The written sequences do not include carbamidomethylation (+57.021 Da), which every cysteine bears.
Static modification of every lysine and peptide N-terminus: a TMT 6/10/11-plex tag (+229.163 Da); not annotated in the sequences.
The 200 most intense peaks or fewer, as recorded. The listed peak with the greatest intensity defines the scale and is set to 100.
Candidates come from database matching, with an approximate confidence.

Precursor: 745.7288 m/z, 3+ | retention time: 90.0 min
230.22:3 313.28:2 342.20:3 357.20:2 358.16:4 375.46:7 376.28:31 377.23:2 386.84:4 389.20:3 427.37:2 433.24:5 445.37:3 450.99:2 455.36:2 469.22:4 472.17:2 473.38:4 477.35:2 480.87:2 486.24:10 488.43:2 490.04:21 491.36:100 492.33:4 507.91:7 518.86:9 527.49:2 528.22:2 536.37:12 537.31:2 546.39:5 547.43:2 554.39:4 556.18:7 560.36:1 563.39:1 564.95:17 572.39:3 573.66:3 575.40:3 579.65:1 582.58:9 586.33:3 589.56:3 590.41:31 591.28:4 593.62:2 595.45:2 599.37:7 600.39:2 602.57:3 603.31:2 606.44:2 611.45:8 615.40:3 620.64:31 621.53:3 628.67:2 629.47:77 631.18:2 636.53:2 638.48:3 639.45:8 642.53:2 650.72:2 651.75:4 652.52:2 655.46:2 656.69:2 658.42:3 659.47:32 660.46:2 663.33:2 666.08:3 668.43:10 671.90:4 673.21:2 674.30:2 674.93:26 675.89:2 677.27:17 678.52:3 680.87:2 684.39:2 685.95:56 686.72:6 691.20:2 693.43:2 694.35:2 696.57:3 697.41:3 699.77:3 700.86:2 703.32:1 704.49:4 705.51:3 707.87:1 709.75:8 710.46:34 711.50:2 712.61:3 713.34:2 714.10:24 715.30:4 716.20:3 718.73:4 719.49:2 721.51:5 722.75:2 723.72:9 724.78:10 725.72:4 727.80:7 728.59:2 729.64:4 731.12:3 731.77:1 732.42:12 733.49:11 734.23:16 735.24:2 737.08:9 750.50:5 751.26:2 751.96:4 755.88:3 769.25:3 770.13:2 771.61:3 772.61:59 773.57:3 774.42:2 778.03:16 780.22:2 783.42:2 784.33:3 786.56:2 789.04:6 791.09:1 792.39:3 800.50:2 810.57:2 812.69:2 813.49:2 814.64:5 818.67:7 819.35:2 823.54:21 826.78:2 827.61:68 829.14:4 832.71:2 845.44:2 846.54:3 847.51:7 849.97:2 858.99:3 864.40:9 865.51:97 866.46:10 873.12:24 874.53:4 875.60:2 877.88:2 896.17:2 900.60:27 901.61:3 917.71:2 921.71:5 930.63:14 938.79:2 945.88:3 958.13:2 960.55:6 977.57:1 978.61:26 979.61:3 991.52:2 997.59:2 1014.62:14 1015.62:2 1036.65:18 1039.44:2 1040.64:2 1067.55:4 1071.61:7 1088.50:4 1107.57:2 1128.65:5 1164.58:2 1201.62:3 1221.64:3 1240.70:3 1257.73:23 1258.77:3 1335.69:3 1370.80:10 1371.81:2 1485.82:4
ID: SQTLIQNGGEIDCVDK 0.99
Modified residues: only the fixed ones
Molecular formula: C88[13C]8H161N23[15N]2O33S
Theoretical neutral mass: 2234.1618 Da
Bonds covered: 14 of 15
Peaks accounted for: y1 = 376.28; y1 13C = 377.23; b2 = 445.37; y2-H2O = 473.38; y6++ = 490.04; y2 = 491.36; y2 13C = 492.33; b8++ = 536.37; b3 = 546.39; b3 13C = 547.43; b9++ = 564.95; y3-H2O = 572.39; y3 = 590.41; y3 13C = 591.28; b10-H2O++ = 620.64; b10++ = 629.47; b4 = 659.47; b4 13C = 660.46; y10++ = 668.43; b11++ = 685.95; y11++ or y4-H2O = 732.42; y4 = 750.50; b5 = 772.61; b5 13C = 773.57; b13++ = 823.54; y5-H2O = 847.51; y5 = 865.51; y5 13C = 866.46; b14++ = 873.12; b6 = 900.60; b6 13C = 901.61; b15++ = 930.63; y6 = 978.61; y6 13C = 979.61; b7-NH3 = 997.59; b7 = 1014.62; b7 13C = 1015.62; b8 = 1071.61; y7 = 1107.57; b9 = 1128.65; y8 = 1164.58; y9 = 1221.64; b10 = 1257.73; b10 13C = 1258.77; y10 = 1335.69; b11 = 1370.80; b11 13C = 1371.81; b12 = 1485.82

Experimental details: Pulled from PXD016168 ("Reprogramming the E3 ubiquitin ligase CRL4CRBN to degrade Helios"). The sample was taken from Homo sapiens. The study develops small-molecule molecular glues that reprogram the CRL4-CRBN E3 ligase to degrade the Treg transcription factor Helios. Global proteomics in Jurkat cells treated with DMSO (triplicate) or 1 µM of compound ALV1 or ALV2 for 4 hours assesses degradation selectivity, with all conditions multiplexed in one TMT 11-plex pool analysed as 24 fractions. Conditions of this sample: run type: fraction series; strain: Jurkat; material: cells; health: T-cell acute lymphoblastic leukemia cell line; time: 4 hours; tmt channels: vehicle (DMSO) x3, ALV1 1 µM, ALV2 1 µM; fraction: 15. The protease here was trypsin. Instrument and fragmentation method: Orbitrap Fusion Lumos, CID. Fragments were measured at unit resolution, so match them within 0.5 m/z.